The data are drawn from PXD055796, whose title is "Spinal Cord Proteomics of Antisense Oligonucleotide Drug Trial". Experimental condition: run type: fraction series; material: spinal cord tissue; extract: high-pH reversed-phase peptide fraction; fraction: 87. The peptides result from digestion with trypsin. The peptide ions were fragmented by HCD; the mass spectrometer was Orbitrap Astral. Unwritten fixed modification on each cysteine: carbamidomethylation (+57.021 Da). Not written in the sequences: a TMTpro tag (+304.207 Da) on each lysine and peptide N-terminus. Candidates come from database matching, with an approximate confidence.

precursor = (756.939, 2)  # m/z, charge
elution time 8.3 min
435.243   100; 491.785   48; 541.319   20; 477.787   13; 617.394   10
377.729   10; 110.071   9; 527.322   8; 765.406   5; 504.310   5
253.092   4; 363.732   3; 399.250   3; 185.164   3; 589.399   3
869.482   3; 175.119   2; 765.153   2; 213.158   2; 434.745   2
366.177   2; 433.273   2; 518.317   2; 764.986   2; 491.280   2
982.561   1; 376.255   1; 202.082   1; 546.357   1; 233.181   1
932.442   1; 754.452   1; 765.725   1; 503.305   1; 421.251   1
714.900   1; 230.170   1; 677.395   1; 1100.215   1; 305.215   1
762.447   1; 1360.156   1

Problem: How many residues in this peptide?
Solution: Residues: 12.

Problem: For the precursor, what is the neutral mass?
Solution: By the relation M = (m/z − 1.00728) × 2, M is 1511.863 Da.

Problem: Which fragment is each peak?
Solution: immonium H at 110.071, y3-H2O at 202.082, intact tag at 305.215, int IHD at 366.177, b1 at 376.255, b6++ at 491.785, b2 at 504.310, b7++ at 541.319, a3 at 589.399, b3 at 617.394, b4 at 754.452, b5 at 869.482, b6 at 982.561

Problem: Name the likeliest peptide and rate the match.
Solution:
1. AQIHDLVLVGGS - firm

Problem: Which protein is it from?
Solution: Heat shock 70 kDa protein 1A (HSPA1A, P0DMV8), residues 329 to 340.

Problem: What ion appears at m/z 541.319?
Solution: Identity of m/z 541.319: b7++ - the first 7 residues (AQIHDLV), charge 2+.

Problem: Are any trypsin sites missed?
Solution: Count: 0.